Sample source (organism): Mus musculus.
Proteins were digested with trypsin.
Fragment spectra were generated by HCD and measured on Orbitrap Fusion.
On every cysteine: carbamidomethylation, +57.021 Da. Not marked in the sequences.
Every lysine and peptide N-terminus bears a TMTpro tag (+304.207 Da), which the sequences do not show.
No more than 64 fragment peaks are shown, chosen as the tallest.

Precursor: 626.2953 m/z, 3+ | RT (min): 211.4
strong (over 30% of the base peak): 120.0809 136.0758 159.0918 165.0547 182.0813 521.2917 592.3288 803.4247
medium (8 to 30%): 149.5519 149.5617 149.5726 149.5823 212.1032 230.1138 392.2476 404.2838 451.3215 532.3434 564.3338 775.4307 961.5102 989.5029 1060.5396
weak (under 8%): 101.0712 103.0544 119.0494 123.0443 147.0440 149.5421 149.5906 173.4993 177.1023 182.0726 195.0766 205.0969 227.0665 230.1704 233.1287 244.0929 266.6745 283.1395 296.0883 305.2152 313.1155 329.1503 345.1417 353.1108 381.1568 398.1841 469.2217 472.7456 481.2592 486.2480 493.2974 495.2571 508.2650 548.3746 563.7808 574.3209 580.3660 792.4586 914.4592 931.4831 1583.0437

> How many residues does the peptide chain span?
14 residues in total.

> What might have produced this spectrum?
SEAPNWATQDSGFY (confident, 99%)

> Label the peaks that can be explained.
- 120.0809: immonium F
- 592.3288: b3
- 803.4247: b5
- 159.0918: immonium W
- 136.0758: immonium Y
- 182.0813: y1
- 521.2917: b2
- 212.1032: internal-PN
- 564.3338: a3
- 989.5029: b6
- 961.5102: a6
- 775.4307: a5
- 392.2476: b1
- 230.1138: internal-TQ
- 1060.5396: b7
- 177.1023: internal-GF-CO
- 244.0929: internal-QD
- 305.2152: tag ion
- 329.1503: y2
- 345.1417: internal-TQD
- 398.1841: internal-PNW
- 205.0969: internal-GF
- 493.2974: a2
- 283.1395: internal-APN
- 101.0712: immonium Q
- 574.3209: b3-H2O
- 469.2217: internal-APNW

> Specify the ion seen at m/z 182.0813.
m/z: 182.0813 | Ion: y1 | Description: the last residue (Y), charge 1+